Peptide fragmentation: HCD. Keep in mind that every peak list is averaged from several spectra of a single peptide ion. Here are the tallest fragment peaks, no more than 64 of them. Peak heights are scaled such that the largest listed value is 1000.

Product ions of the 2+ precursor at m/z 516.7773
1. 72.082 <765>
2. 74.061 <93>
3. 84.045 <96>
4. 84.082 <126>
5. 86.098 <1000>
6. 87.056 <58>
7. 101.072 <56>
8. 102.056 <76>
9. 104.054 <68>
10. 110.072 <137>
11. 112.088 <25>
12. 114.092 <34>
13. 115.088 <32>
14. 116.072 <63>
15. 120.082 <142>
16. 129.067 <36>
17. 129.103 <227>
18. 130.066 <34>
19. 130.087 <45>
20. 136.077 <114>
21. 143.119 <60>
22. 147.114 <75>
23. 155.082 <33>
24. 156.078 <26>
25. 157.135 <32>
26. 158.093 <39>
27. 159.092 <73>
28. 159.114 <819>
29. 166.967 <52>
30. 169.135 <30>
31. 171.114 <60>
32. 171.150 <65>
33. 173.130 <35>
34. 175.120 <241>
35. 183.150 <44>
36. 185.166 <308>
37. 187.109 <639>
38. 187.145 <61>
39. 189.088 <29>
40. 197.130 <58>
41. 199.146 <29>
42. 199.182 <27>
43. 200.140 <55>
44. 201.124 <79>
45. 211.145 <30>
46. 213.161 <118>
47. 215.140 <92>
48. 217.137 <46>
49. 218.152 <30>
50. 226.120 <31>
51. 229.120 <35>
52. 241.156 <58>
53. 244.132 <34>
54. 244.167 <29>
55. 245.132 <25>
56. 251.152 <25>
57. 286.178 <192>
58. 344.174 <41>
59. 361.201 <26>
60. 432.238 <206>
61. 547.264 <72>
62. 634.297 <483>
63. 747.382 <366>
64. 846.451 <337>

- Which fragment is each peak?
  175.120 = y1+, 361.201 = y2+, 432.238 = y3+, 547.264 = y4+, 634.297 = y5+, 747.382 = y6+, 846.451 = y7+, 187.109 = b2+, 286.178 = b3+, 158.093 = y1-NH3+, 344.174 = y2-NH3+, 159.114 = a2+, 171.150 = int VV-CO, 173.130 = int IS-CO, 185.166 = int VI-CO, 199.146 = int VV, 201.124 = int IS, 213.161 = int VI, 72.082 = imm(V), 86.098 = imm(L/I), 112.088 = imm(R-NH3), 159.092 = imm(W)

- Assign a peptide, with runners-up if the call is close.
  SVVISDAWR [very strong]

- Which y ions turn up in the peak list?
  y1, y2, y3, y4, y5, y6 and y7.

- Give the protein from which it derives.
  tRNA threonylcarbamoyladenosine dehydratase (tcdA, Q46927), residues 2 to 10.